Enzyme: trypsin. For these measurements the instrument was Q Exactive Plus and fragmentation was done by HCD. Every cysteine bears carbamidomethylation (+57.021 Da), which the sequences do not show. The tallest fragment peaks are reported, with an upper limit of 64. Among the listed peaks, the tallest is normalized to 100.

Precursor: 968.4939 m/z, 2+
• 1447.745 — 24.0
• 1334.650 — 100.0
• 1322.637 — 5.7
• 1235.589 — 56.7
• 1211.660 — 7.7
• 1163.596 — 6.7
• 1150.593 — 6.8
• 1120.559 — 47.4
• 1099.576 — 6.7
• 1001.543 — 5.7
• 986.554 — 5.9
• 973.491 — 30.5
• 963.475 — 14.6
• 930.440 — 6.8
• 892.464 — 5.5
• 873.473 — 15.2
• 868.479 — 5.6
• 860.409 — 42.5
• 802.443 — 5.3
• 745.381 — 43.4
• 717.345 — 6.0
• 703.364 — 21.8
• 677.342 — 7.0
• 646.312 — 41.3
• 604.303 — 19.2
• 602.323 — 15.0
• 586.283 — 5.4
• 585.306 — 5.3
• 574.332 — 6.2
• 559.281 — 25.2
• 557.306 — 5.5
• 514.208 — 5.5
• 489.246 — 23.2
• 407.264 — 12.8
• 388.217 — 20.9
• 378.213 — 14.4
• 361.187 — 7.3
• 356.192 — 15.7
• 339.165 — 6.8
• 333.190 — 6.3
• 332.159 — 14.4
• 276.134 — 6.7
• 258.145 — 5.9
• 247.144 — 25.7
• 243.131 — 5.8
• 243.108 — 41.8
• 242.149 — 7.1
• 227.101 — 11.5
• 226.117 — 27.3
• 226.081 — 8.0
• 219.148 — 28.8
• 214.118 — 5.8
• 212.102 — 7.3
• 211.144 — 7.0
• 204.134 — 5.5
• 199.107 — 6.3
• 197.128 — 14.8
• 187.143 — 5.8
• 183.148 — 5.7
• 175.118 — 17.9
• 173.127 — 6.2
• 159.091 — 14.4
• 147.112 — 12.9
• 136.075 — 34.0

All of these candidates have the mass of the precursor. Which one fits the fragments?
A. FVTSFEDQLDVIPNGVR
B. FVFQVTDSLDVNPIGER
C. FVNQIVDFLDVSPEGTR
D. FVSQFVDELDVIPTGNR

C, sequence FVNQIVDFLDVSPEGTR. The number of matched b and y ions is 2 for A, 4 for B, 16 for C and 3 for D.

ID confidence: secure, 99%
Identified fragments:
  175.118 y1
  199.107 internal-PE-28
  214.118 internal-VN
  219.148 a2
  227.101 internal-PE
  242.149 internal-QI
  243.108 internal-NQ
  247.144 b2
  333.190 y3
  356.192 internal-NQI
  361.187 b3
  489.246 b4
  559.281 y5
  574.332 a5
  585.306 b5-17
  602.323 b5
  646.312 y6
  745.381 y7
  860.409 y8
  963.475 b8
  973.491 y9
  1120.559 y10
  1235.589 y11
  1334.650 y12
  1447.745 y13